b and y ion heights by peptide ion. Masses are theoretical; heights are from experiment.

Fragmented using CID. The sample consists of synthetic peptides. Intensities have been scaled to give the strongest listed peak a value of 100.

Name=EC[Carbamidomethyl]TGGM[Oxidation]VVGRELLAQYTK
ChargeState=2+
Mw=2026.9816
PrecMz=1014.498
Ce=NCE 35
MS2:
1898.946 , 1 [y17] | 1881.883 , 9 [b17] | 1780.836 , 39 [b16] | 1617.772 , 55 [b15] | 1580.846 , 1 [y14] | 1523.825 , 3 [y13] | 1489.714 , 56 [b14] | 1418.677 , 55 [b13]
1376.790 , 22 [y12] | 1305.593 , 29 [b12] | 1277.721 , 28 [y11] | 1192.509 , 23 [b11] | 1178.653 , 54 [y10] | 1121.631 , 10 [y9] | 1063.466 , 15 [b10] | 965.530 , 35 [y8]
949.977 , 100 [y17 2+] | 941.445 , 32 [b17 2+] | 907.365 , 25 [b9] | 890.921 , 12 [b16 2+] | 869.961 , 13 [y16 2+] | 850.343 , 19 [b8] | 836.488 , 36 [y7] | 819.438 , 13 [y15 2+]
809.390 , 13 [b15 2+] | 790.927 , 10 [y14 2+] | 762.416 , 8 [y13 2+] | 751.275 , 7 [b7] | 745.361 , 16 [b14 2+] | 723.404 , 35 [y6] | 709.842 , 10 [b13 2+] | 688.898 , 8 [y12 2+]
653.300 , 11 [b12 2+] | 652.207 , 9 [b6] | 639.364 , 4 [y11 2+] | 610.320 , 58 [y5] | 596.758 , 3 [b11 2+] | 561.319 , 7 [y9 2+] | 539.282 , 27 [y4] | 532.237 , 1 [b10 2+]
505.171 , 4 [b5] | 448.150 , 1 [b4] | 411.224 , 32 [y3] | 391.128 , 2 [b3]
$$$$

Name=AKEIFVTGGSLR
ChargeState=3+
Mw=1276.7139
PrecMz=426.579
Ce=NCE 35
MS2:
846.472 , 1 [b8] | 789.451 , 7 [b7] | 689.394 , 24 [y7] | 688.403 , 48 [b6] | 590.326 , 45 [y6] | 589.334 , 15 [b5] | 552.308 , 2 [b11 2+] | 539.798 , 2 [y10 2+]
495.766 , 2 [b10 2+] | 489.278 , 83 [y5] | 475.277 , 1 [y9 2+] | 452.250 , 2 [b9 2+] | 442.266 , 9 [b4] | 432.257 , 33 [y4] | 418.735 , 16 [y8 2+] | 395.229 , 75 [b7 2+]
375.235 , 6 [y3] | 345.201 , 41 [y7 2+] | 344.705 , 41 [b6 2+] | 329.182 , 4 [b3] | 295.666 , 100 [y6 2+] | 288.203 , 4 [y2] | 245.143 , 11 [y5 2+] | 216.632 , 2 [y4 2+]
200.139 , 4 [b2] | 188.121 , 1 [y3 2+] | 175.119 , 3 [y1] | 165.095 , 1 [b3 2+] | 144.605 , 1 [y2 2+]
$$$$

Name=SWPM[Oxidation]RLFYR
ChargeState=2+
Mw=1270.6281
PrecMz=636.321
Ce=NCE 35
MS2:
1184.603 , 1 [y8] | 1097.524 , 80 [b8] | 998.524 , 15 [y7] | 934.460 , 56 [b7] | 901.471 , 6 [y6] | 787.392 , 8 [b6] | 754.436 , 10 [y5] | 674.308 , 16 [b5]
598.335 , 80 [y4] | 549.266 , 9 [b8 2+] | 518.207 , 8 [b4] | 499.766 , 100 [y7 2+] | 485.251 , 27 [y3] | 451.239 , 2 [y6 2+] | 394.200 , 5 [b6 2+] | 377.722 , 10 [y5 2+]
371.171 , 3 [b3] | 338.182 , 19 [y2] | 274.119 , 51 [b2]
$$$$

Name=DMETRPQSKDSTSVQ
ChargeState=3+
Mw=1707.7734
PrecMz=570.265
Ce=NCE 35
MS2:
1275.563 , 1 [b11] | 1188.531 , 1 [b10] | 1076.522 , 1 [y10] | 1073.504 , 1 [b9] | 979.469 , 1 [y9] | 945.409 , 1 [b8] | 858.377 , 2 [b7] | 851.411 , 1 [y8]
797.380 , 1 [y14 2+] | 781.859 , 100 [b14 2+] | 732.325 , 88 [b13 2+] | 731.860 , 88 [y13 2+] | 730.319 , 1 [b6] | 688.809 , 3 [b12 2+] | 667.339 , 26 [y12 2+] | 638.285 , 2 [b11 2+]
636.284 , 1 [y6] | 633.266 , 8 [b5] | 616.815 , 3 [y11 2+] | 594.769 , 1 [b10 2+] | 538.765 , 7 [y10 2+] | 537.256 , 4 [b9 2+] | 521.257 , 7 [y5] | 490.238 , 2 [y9 2+]
477.165 , 2 [b4] | 473.208 , 1 [b8 2+] | 434.225 , 1 [y4] | 426.209 , 1 [y8 2+] | 376.117 , 4 [b3] | 333.177 , 1 [y3] | 317.137 , 1 [b5 2+] | 247.075 , 6 [b2]
246.145 , 1 [y2]
$$$$

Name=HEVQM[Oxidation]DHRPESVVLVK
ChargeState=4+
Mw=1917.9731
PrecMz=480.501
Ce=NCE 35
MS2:
1049.458 , 1 [b8] | 893.357 , 1 [b7] | 870.529 , 3 [y8] | 837.407 , 80 [b14 2+] | 826.943 , 1 [y14 2+] | 780.865 , 100 [b13 2+] | 777.409 , 2 [y13 2+] | 756.298 , 16 [b6]
731.331 , 33 [b12 2+] | 713.380 , 15 [y12 2+] | 681.796 , 10 [b11 2+] | 644.434 , 5 [y6] | 641.271 , 5 [b5] | 639.862 , 25 [y11 2+] | 638.280 , 5 [b10 2+] | 594.645 , 41 [y15 3+]
591.630 , 7 [b15 3+] | 582.348 , 47 [y10 2+] | 573.759 , 12 [b9 2+] | 558.607 , 27 [b14 3+] | 557.402 , 6 [y5] | 551.631 , 28 [y14 3+] | 525.233 , 6 [b8 2+] | 520.912 , 50 [b13 3+]
513.819 , 10 [y9 2+] | 494.236 , 14 [b4] | 487.889 , 16 [b12 3+] | 475.922 , 7 [y12 3+] | 458.334 , 15 [y4] | 447.182 , 3 [b7 2+] | 435.768 , 9 [y8 2+] | 426.910 , 4 [y11 3+]
388.568 , 62 [y10 3+] | 387.242 , 1 [y7 2+] | 382.842 , 1 [b9 3+] | 378.653 , 2 [b6 2+] | 366.177 , 5 [b3] | 359.265 , 10 [y3] | 350.491 , 7 [b8 3+] | 342.882 , 3 [y9 3+]
321.139 , 6 [b5 2+] | 298.457 , 2 [b7 3+] | 267.109 , 10 [b2] | 247.622 , 5 [b4 2+] | 246.181 , 4 [y2] | 147.113 , 12 [y1]
$$$$

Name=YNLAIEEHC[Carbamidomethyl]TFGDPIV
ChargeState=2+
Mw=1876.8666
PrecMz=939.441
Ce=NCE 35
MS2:
1647.711 , 1 [b14] | 1600.768 , 1 [y14] | 1550.658 , 86 [b13] | 1487.683 , 3 [y13] | 1435.631 , 11 [b12] | 1416.646 , 6 [y12] | 1378.610 , 35 [b11] | 1303.562 , 15 [y11]
1231.541 , 17 [b10] | 1174.520 , 7 [y10] | 1130.494 , 4 [b9] | 1045.477 , 5 [y9] | 970.463 , 4 [b8] | 908.418 , 9 [y8] | 880.901 , 100 [b15 2+] | 857.909 , 4 [y15 2+]
833.404 , 3 [b7] | 824.359 , 29 [b14 2+] | 800.887 , 2 [y14 2+] | 775.833 , 12 [b13 2+] | 748.388 , 2 [y7] | 744.345 , 3 [y13 2+] | 718.319 , 2 [b12 2+] | 704.361 , 2 [b6]
652.285 , 1 [y11 2+] | 647.340 , 10 [y6] | 616.274 , 1 [b10 2+] | 575.319 , 3 [b5] | 523.242 , 1 [y9 2+] | 500.271 , 6 [y5] | 462.235 , 3 [b4] | 443.250 , 4 [y4]
391.198 , 3 [b3] | 328.223 , 23 [y3] | 278.114 , 1 [b2]
$$$$

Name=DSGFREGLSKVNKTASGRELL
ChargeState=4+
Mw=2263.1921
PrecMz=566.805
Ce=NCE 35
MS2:
1176.601 , 2 [b11] | 1088.606 , 1 [y10] | 1077.532 , 1 [b10] | 1031.574 , 1 [y19 2+] | 974.563 , 1 [y9] | 949.437 , 4 [b9] | 929.529 , 1 [y17 2+] | 867.942 , 1 [b17 2+]
862.405 , 9 [b8] | 851.478 , 1 [y16 2+] | 846.468 , 12 [y8] | 839.431 , 1 [b16 2+] | 795.915 , 1 [b15 2+] | 760.397 , 2 [b14 2+] | 758.446 , 3 [y14 2+] | 749.321 , 9 [b7]
745.420 , 39 [y7] | 717.062 , 5 [y20 3+] | 711.706 , 20 [b20 3+] | 709.873 , 100 [b13 2+] | 701.904 , 27 [y13 2+] | 692.300 , 14 [b6] | 688.052 , 53 [y19 3+] | 674.383 , 48 [y6]
674.012 , 48 [b19 3+] | 658.388 , 11 [y12 2+] | 645.826 , 7 [b12 2+] | 630.998 , 4 [b18 3+] | 594.341 , 15 [y11 2+] | 588.804 , 5 [b11 2+] | 587.351 , 13 [y5] | 539.270 , 9 [b10 2+]
530.946 , 10 [b15 3+] | 530.330 , 12 [y4] | 524.974 , 29 [y15 3+] | 507.267 , 12 [b14 3+] | 505.967 , 7 [y14 3+] | 487.785 , 7 [y9 2+] | 475.222 , 5 [b9 2+] | 473.584 , 5 [b13 3+]
468.272 , 11 [y13 3+] | 439.261 , 4 [y12 3+] | 431.706 , 2 [b8 2+] | 430.886 , 1 [b12 3+] | 423.738 , 4 [y8 2+] | 407.156 , 1 [b4] | 396.563 , 1 [y11 3+] | 375.164 , 2 [b7 2+]
374.229 , 1 [y3] | 373.214 , 3 [y7 2+] | 363.540 , 1 [y10 3+] | 337.695 , 2 [y6 2+] | 294.179 , 1 [y5 2+] | 282.132 , 1 [b5 2+] | 265.668 , 1 [y4 2+] | 260.088 , 1 [b3]
245.186 , 2 [y2] | 203.066 , 5 [b2]
$$$$

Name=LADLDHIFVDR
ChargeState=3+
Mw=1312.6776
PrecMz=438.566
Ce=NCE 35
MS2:
925.478 , 1 [b8] | 901.453 , 1 [y7] | 786.426 , 1 [y6] | 778.409 , 1 [b7] | 665.325 , 1 [b6] | 649.367 , 1 [y5] | 600.804 , 18 [y10 2+] | 570.290 , 1 [b10 2+]
565.285 , 100 [y9 2+] | 536.283 , 3 [y4] | 528.266 , 1 [b5] | 512.777 , 1 [b9 2+] | 507.772 , 3 [y8 2+] | 463.243 , 1 [b8 2+] | 451.230 , 2 [y7 2+] | 413.239 , 1 [b4]
393.716 , 2 [y6 2+] | 389.708 , 2 [b7 2+] | 389.214 , 2 [y3] | 333.166 , 1 [b6 2+] | 325.187 , 1 [y5 2+] | 300.155 , 1 [b3] | 290.146 , 1 [y2] | 268.645 , 1 [y4 2+]
195.111 , 1 [y3 2+] | 185.128 , 6 [b2] | 175.119 , 1 [y1]
$$$$

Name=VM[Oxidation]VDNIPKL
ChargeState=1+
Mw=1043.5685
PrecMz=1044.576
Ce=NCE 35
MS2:
945.507 , 3 [y8] | 913.481 , 5 [b8] | 798.472 , 9 [y7] | 785.386 , 3 [b7] | 699.404 , 7 [y6] | 688.333 , 100 [b6] | 584.377 , 30 [y5] | 575.249 , 11 [b5]
470.334 , 6 [y4] | 461.206 , 6 [b4] | 357.250 , 19 [y3] | 346.180 , 2 [b3]
$$$$

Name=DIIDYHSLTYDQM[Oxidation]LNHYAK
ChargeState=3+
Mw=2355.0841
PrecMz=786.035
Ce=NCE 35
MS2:
1838.827 , 1 [b15] | 1724.784 , 1 [b14] | 1611.700 , 1 [b13] | 1599.747 , 1 [y13] | 1512.715 , 1 [y12] | 1464.664 , 1 [b12] | 1399.631 , 3 [y11] | 1336.606 , 10 [b11]
1298.583 , 2 [y10] | 1221.579 , 2 [b10] | 1135.520 , 5 [y9] | 1121.036 , 1 [y18 2+] | 1105.497 , 17 [b18 2+] | 1069.978 , 3 [b17 2+] | 1064.494 , 93 [y17 2+] | 1058.515 , 5 [b9]
1020.493 , 7 [y8] | 1007.952 , 100 [y16 2+] | 988.446 , 10 [b16 2+] | 957.468 , 8 [b8] | 950.438 , 47 [y15 2+] | 892.435 , 6 [y7] | 868.907 , 50 [y14 2+] | 844.384 , 3 [b7]
800.377 , 22 [y13 2+] | 757.352 , 20 [b6] | 745.399 , 13 [y6] | 700.319 , 9 [y11 2+] | 668.806 , 5 [b11 2+] | 649.795 , 9 [y10 2+] | 632.315 , 10 [y5] | 620.293 , 4 [b5]
611.293 , 2 [b10 2+] | 568.264 , 6 [y9 2+] | 518.272 , 7 [y4] | 510.750 , 7 [y8 2+] | 479.237 , 3 [b8 2+] | 457.229 , 10 [b4] | 446.721 , 1 [y7 2+] | 422.695 , 1 [b7 2+]
381.213 , 6 [y3] | 379.179 , 1 [b6 2+] | 373.203 , 1 [y6 2+] | 342.202 , 9 [b3] | 229.118 , 5 [b2]
$$$$

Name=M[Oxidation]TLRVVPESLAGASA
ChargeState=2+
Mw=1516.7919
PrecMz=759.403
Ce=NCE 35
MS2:
1370.764 , 1 [y14] | 1341.719 , 1 [b13] | 1270.682 , 2 [b12] | 1269.716 , 1 [y13] | 1213.661 , 9 [b11] | 1156.632 , 1 [y12] | 1142.624 , 18 [b10] | 1029.540 , 3 [b9]
1000.531 , 1 [y11] | 942.508 , 3 [b8] | 901.463 , 5 [y10] | 813.465 , 1 [b7] | 802.394 , 76 [y9] | 716.412 , 100 [b6] | 714.879 , 29 [b14 2+] | 671.363 , 43 [b13 2+]
635.845 , 15 [b12 2+] | 635.362 , 1 [y13 2+] | 617.344 , 5 [b5] | 607.334 , 7 [b11 2+] | 576.299 , 2 [y7] | 571.816 , 5 [b10 2+] | 518.276 , 1 [b4] | 515.273 , 1 [b9 2+]
489.267 , 1 [y6] | 407.236 , 1 [b7 2+] | 376.183 , 5 [y5] | 362.174 , 1 [b3] | 305.146 , 1 [y4] | 249.090 , 1 [b2] | 248.124 , 1 [y3]
$$$$

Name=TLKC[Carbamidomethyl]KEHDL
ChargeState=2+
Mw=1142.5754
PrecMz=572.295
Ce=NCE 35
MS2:
1042.535 , 1 [y8] | 1012.488 , 1 [b8] | 929.451 , 29 [y7] | 897.461 , 6 [b7] | 801.356 , 46 [y6] | 760.402 , 6 [b6] | 641.325 , 9 [y5] | 631.360 , 4 [b5]
521.771 , 9 [y8 2+] | 513.230 , 7 [y4] | 506.748 , 100 [b8 2+] | 503.265 , 11 [b4] | 465.229 , 79 [y7 2+] | 449.234 , 36 [b7 2+] | 384.188 , 14 [y3] | 343.234 , 2 [b3]
247.129 , 3 [y2] | 215.139 , 5 [b2]
$$$$

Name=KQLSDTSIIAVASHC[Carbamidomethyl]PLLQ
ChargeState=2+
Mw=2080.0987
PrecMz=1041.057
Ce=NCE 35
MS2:
1953.011 , 1 [y18] | 1935.037 , 1 [b18] | 1824.952 , 3 [y17] | 1821.953 , 1 [b17] | 1711.868 , 5 [y16] | 1708.869 , 3 [b16] | 1624.836 , 2 [y15] | 1611.816 , 11 [b15]
1509.809 , 9 [y14] | 1451.785 , 8 [b14] | 1408.762 , 4 [y13] | 1321.730 , 4 [y12] | 1314.726 , 5 [b13] | 1227.694 , 15 [b12] | 1208.646 , 13 [y11] | 1156.657 , 26 [b11]
1095.562 , 20 [y10] | 1057.589 , 8 [b10] | 1024.524 , 30 [y9] | 986.552 , 22 [b9] | 968.022 , 100 [b18 2+] | 925.456 , 31 [y8] | 911.480 , 31 [b17 2+] | 873.468 , 12 [b8]
856.438 , 2 [y16 2+] | 854.419 , 18 [y7] | 806.412 , 4 [b15 2+] | 767.387 , 6 [y6] | 760.384 , 4 [b7] | 755.408 , 2 [y14 2+] | 726.396 , 2 [b14 2+] | 704.884 , 2 [y13 2+]
673.352 , 3 [b6] | 661.368 , 1 [y12 2+] | 630.328 , 6 [y5] | 614.351 , 1 [b12 2+] | 572.304 , 7 [b5] | 548.284 , 1 [y10 2+] | 470.297 , 13 [y4] | 457.277 , 2 [b4]
373.245 , 2 [y3] | 370.245 , 1 [b3]
$$$$

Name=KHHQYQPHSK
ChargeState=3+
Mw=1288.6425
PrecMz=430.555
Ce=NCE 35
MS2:
887.437 , 3 [y7] | 822.401 , 2 [b6] | 759.378 , 7 [y6] | 694.342 , 3 [b5] | 596.315 , 7 [y5] | 581.281 , 56 [y9 2+] | 572.276 , 17 [b9 2+] | 528.760 , 9 [b8 2+]
512.752 , 33 [y8 2+] | 468.257 , 21 [y4] | 460.230 , 1 [b7 2+] | 444.222 , 5 [y7 2+] | 411.704 , 100 [b6 2+] | 403.220 , 20 [b3] | 380.193 , 2 [y6 2+] | 371.204 , 4 [y3]
347.675 , 8 [b5 2+] | 298.661 , 1 [y5 2+] | 266.161 , 11 [b2] | 266.143 , 11 [b4 2+] | 234.145 , 4 [y2] | 147.113 , 1 [y1]
$$$$